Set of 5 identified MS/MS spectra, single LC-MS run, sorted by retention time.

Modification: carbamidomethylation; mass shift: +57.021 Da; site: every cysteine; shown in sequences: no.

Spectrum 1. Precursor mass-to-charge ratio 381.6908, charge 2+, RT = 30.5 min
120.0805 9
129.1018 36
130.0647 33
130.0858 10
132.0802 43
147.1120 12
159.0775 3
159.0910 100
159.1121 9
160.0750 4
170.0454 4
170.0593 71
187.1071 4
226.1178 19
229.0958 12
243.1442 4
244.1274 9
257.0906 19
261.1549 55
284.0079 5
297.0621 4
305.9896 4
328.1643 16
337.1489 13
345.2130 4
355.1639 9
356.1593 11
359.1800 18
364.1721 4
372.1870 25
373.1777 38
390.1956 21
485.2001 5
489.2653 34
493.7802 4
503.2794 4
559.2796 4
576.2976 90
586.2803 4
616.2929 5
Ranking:
1. WSVENK (near certain)
Modifications: none; Error: -4.9 ppm; Source protein: Probable tRNA (uracil-O(2)-)-methyltransferase (TRMT44, Q8IYL2); Observed mass: 761.367 Da
Peak assignments:
120.0805 9 unknown
129.1018 36 y1-H2O
130.0647 33 unknown
130.0858 10 y1-NH3
132.0802 43 unknown
147.1120 12 y1
159.0775 3 unknown
159.0910 100 imm(W)
159.1121 9 internal SV-CO
160.0750 4 unknown
170.0454 4 unknown
170.0593 71 unknown
187.1071 4 internal SV
226.1178 19 unknown
229.0958 12 unknown
243.1442 4 y2-H2O
244.1274 9 y2-NH3
257.0906 19 unknown
261.1549 55 y2
284.0079 5 unknown
297.0621 4 unknown
305.9896 4 unknown
328.1643 16 unknown
337.1489 13 unknown
345.2130 4 unknown
355.1639 9 unknown
356.1593 11 unknown
359.1800 18 unknown
364.1721 4 unknown
372.1870 25 y3-H2O
373.1777 38 p-NH3^2+
390.1956 21 y3
485.2001 5 unknown
489.2653 34 y4
493.7802 4 unknown
503.2794 4 unknown
559.2796 4 unknown
576.2976 90 y5
586.2803 4 unknown
616.2929 5 unknown

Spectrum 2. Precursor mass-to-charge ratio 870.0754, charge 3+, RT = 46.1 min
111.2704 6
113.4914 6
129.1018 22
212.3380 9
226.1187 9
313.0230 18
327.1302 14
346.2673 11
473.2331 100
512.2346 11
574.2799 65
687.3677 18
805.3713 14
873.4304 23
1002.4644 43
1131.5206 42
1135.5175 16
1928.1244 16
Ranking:
1. KIWDM(+15.99)YGPQTQLEEDAITPNDK (very likely)
Modifications: oxidation on M5; Error: -4.6 ppm; Source protein: Probable tRNA (uracil-O(2)-)-methyltransferase (TRMT44, Q8IYL2); Observed mass: 2607.204 Da
Peak assignments:
111.2704 6 unknown
113.4914 6 unknown
129.1018 22 y1-H2O
212.3380 9 unknown
226.1187 9 internal PQ
313.0230 18 unknown
327.1302 14 internal PND
346.2673 11 unknown
473.2331 100 y4
512.2346 11 unknown
574.2799 65 y5
687.3677 18 y6
805.3713 14 unknown
873.4304 23 y8
1002.4644 43 y9
1131.5206 42 y10
1135.5175 16 b9
1928.1244 16 unknown

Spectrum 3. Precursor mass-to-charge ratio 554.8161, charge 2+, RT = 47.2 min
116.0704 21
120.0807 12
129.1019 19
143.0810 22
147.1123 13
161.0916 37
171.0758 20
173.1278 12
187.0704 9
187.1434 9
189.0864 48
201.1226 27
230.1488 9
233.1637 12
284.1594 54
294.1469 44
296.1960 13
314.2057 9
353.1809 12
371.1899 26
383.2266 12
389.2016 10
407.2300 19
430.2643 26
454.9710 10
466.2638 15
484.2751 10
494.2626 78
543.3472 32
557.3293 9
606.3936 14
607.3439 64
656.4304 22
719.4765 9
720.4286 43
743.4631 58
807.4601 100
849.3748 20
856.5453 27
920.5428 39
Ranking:
1. STLSLISIM(+15.99)K (near certain)
Modifications: oxidation on M9; Error: -3.0 ppm; Source protein: Probable tRNA (uracil-O(2)-)-methyltransferase (TRMT44, Q8IYL2); Observed mass: 1107.618 Da
Peak assignments:
116.0704 21 unknown
120.0807 12 unknown
129.1019 19 y1-H2O
143.0810 22 unknown
147.1123 13 y1
161.0916 37 a2
171.0758 20 b2-H2O
173.1278 12 internal LS-CO
187.0704 9 unknown
187.1434 9 unknown
189.0864 48 b2
201.1226 27 internal LS
230.1488 9 y2-CH4SO
233.1637 12 unknown
284.1594 54 b3-H2O
294.1469 44 y2
296.1960 13 internal LSL-H2O
314.2057 9 internal LSL
353.1809 12 unknown
371.1899 26 b4-H2O
383.2266 12 unknown
389.2016 10 b4
407.2300 19 y3
430.2643 26 y4-CH4SO
454.9710 10 unknown
466.2638 15 unknown
484.2751 10 b5-H2O
494.2626 78 y4
543.3472 32 y5-CH4SO
557.3293 9 unknown
606.3936 14 unknown
607.3439 64 y5
656.4304 22 y6-CH4SO
719.4765 9 unknown
720.4286 43 y6
743.4631 58 y7-CH4SO
807.4601 100 y7
849.3748 20 unknown
856.5453 27 y8-CH4SO
920.5428 39 y8

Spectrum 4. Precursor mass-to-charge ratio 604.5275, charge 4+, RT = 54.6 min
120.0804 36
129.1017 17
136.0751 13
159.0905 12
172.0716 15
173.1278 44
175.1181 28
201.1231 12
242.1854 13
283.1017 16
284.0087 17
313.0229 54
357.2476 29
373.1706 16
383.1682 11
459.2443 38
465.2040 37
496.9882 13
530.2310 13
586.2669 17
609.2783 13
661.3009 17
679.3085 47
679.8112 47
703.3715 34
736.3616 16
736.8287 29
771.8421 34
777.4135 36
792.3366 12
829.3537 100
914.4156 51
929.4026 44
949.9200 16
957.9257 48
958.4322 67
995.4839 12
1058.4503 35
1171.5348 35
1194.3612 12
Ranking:
1. NGQTVSGLDANWLEHMSDHFR at M+1 (very likely)
Modifications: none; Source protein: Raftlin (RFTN1, Q14699); Observed mass: 2414.081 Da (M+1 peak)
Peak assignments:
120.0804 36 imm(F)
129.1017 17 unknown
136.0751 13 unknown
159.0905 12 imm(W)
172.0716 15 b2
173.1278 44 internal TV-CO
175.1181 28 y1
201.1231 12 internal TV
242.1854 13 unknown
283.1017 16 b3-NH3
284.0087 17 unknown
313.0229 54 unknown
357.2476 29 unknown
373.1706 16 internal SGLD
383.1682 11 b4-H2O
459.2443 38 y3
465.2040 37 y7^2+
496.9882 13 unknown
530.2310 13 unknown
586.2669 17 y9^2+
609.2783 13 unknown
661.3009 17 y5
679.3085 47 y10^2+
679.8112 47 y10^2+ iso1
703.3715 34 unknown
736.3616 16 unknown
736.8287 29 unknown
771.8421 34 y12^2+
777.4135 36 unknown
792.3366 12 y6
829.3537 100 y13^2+
914.4156 51 y15^2+
929.4026 44 y7
949.9200 16 unknown
957.9257 48 y16^2+
958.4322 67 y16^2+ iso1
995.4839 12 unknown
1058.4503 35 y8
1171.5348 35 y9
1194.3612 12 unknown

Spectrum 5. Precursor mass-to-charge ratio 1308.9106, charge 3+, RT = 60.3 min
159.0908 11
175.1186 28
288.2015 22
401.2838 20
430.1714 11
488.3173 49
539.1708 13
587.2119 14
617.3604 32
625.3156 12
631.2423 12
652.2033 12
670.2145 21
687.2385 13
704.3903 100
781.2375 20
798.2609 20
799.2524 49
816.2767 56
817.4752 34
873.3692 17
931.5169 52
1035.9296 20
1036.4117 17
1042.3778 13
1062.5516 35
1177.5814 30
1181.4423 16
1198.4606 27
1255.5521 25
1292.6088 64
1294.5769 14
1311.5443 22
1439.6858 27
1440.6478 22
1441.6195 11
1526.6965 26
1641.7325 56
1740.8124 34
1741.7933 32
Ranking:
1. DNGPDGMEPEGVIESNWNEIVDSFDDMNLSESLLR at M+1 (very likely)
Modifications: none; Source protein: Eukaryotic initiation factor 4A-I (EIF4A1, P60842); Observed mass: 3923.710 Da (M+1 peak)
Peak assignments:
159.0908 11 imm(W)
175.1186 28 y1
288.2015 22 y2
401.2838 20 y3
430.1714 11 internal WNE
488.3173 49 y4
539.1708 13 b6-NH3
587.2119 14 unknown
617.3604 32 y5
625.3156 12 internal PEGVIE
631.2423 12 unknown
652.2033 12 unknown
670.2145 21 b7-NH3
687.2385 13 b7
704.3903 100 y6
781.2375 20 unknown
798.2609 20 b8-H2O
799.2524 49 b8-NH3
816.2767 56 b8
817.4752 34 y7
873.3692 17 unknown
931.5169 52 y8
1035.9296 20 unknown
1036.4117 17 unknown
1042.3778 13 b10
1062.5516 35 y9
1177.5814 30 y10
1181.4423 16 b12-NH3
1198.4606 27 b12
1255.5521 25 unknown
1292.6088 64 y11
1294.5769 14 unknown
1311.5443 22 b13
1439.6858 27 y12
1440.6478 22 unknown
1441.6195 11 unknown
1526.6965 26 y13
1641.7325 56 y14
1740.8124 34 y15
1741.7933 32 unknown

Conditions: Sample source (organism): Homo sapiens. The proteins were cleaved with trypsin. Fragment ions were generated by HCD.